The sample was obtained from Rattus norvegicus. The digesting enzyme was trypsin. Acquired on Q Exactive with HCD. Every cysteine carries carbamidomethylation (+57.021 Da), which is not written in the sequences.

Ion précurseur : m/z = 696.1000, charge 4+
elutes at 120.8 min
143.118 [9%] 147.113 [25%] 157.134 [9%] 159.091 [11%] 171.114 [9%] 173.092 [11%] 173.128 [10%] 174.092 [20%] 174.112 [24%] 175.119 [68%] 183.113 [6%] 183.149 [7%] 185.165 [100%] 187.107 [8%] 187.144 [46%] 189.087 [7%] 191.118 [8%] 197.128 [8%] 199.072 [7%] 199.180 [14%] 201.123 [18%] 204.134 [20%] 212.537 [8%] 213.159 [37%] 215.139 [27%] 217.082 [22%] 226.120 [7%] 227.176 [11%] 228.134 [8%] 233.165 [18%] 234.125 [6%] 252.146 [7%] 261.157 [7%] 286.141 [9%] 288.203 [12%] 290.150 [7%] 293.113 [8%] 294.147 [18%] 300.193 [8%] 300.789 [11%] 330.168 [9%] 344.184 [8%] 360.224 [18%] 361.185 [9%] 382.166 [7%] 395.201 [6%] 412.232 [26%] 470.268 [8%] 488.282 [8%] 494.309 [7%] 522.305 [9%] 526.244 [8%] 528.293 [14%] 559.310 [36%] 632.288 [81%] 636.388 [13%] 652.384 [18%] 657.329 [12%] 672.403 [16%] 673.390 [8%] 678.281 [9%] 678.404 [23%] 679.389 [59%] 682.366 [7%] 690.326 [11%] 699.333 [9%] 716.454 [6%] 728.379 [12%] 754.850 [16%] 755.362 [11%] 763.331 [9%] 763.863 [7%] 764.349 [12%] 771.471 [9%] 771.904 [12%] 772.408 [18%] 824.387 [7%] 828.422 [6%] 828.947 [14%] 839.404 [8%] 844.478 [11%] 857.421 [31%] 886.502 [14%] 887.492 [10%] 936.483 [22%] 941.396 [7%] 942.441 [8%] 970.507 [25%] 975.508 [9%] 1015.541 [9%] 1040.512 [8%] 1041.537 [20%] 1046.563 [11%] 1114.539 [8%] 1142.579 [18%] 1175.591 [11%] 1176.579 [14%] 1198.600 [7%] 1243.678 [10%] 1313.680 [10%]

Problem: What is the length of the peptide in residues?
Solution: 25 residues in total.

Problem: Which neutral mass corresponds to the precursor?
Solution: 2780.371 Da; that is (m/z − 1.00728) times 4.

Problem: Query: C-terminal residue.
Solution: Lysine (K).

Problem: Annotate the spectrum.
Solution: 857.421 is y7; 970.507 is y8; 147.113 is y1; 1041.537 is y9; 1142.579 is y10; 754.850 is b14-H2O++; 528.293 is y4; 657.329 is y5; 728.379 is y6; 690.326 is b13-H2O++; 699.333 is b13++; 763.331 is b7; 839.404 is y7-H2O; 763.863 is b14++; 382.166 is b7++; 395.201 is b4

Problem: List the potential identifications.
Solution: {"ASVHCAHVFTTVSEITAIEAEHMLK": "99%"}

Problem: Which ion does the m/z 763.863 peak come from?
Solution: The peak at m/z 763.863 is the ion b14++, which here means the first 14 residues (ASVHCAHVFTTVSE), charge 2+.